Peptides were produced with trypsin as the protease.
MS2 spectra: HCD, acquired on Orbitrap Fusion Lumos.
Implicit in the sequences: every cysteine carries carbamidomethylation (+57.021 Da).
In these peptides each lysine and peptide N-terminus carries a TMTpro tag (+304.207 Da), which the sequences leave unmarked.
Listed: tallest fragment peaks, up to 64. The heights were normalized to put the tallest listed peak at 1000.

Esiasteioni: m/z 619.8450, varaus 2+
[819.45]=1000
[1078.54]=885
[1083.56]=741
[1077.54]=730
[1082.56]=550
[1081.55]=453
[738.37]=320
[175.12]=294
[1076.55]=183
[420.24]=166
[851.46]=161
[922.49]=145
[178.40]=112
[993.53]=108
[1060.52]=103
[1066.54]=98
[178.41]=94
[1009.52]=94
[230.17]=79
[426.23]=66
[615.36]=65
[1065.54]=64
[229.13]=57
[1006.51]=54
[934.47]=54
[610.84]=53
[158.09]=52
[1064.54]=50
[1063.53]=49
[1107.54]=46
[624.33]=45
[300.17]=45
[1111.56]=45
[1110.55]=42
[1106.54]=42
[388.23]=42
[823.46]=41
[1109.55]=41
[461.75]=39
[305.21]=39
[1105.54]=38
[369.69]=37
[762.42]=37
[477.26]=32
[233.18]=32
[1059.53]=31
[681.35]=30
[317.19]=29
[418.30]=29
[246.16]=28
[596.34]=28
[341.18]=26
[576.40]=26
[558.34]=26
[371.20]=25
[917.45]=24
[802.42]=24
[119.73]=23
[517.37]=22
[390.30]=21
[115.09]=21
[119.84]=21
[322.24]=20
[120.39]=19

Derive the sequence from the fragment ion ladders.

The neutral mass of the precursor (m/z 619.8450, 2+) is 1237.675 Da.

y series, read from the C-terminus, beginning at water plus a proton (19.018):
y1 175.12: +156.10 = R
y2 246.16: +71.04 = A
y3 317.19: +71.03 = A
y4 388.23: +71.04 = A
y6 558.34: +170.11 = possibly A + V, or G + L/I (order not shown)
y7 615.36: +57.02 = G
y8 762.42: +147.06 = F
y9 819.45: +57.03 = G
Going from the last y ion to the whole peptide (MH+): 419.23 = D with the terminal +304.21

b series, reading in from the N-terminus, initial value a proton (1.007):
b1 420.24: +419.23 = D with the terminal +304.21
b2 477.26: +57.02 = G
b3 624.33: +147.07 = F
b4 681.35: +57.02 = G
b5 738.37: +57.02 = G
b6 851.46: +113.09 = L/I
b7 922.49: +71.03 = A
b8 993.53: +71.04 = A
What remains between the final b ion and the whole peptide (MH+, less water)? 227.14 = possibly A + R, or L/I + N, or Q + V (order not shown)

The peptide matched here is DGFGGLAAAR; its mass is calculated as 1237.674 Da. The steps do not tell L from I, so the letters chosen there are not shown by the ladders.

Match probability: 99%
Peak annotations: 158.09 -> y1-NH3; 175.12 -> y1; 229.13 -> y2-NH3; 246.16 -> y2; 300.17 -> y3-NH3; 305.21 -> cleaved tag; 317.19 -> y3; 371.20 -> y4-NH3; 388.23 -> y4; 420.24 -> b1; 477.26 -> b2; 558.34 -> y6; 596.34 -> a3; 610.84 -> parent-H2O²⁺; 615.36 -> y7; 624.33 -> b3; 681.35 -> b4; 738.37 -> b5; 762.42 -> y8; 802.42 -> y9-NH3; 819.45 -> y9; 823.46 -> a6; 851.46 -> b6; 922.49 -> b7; 993.53 -> b8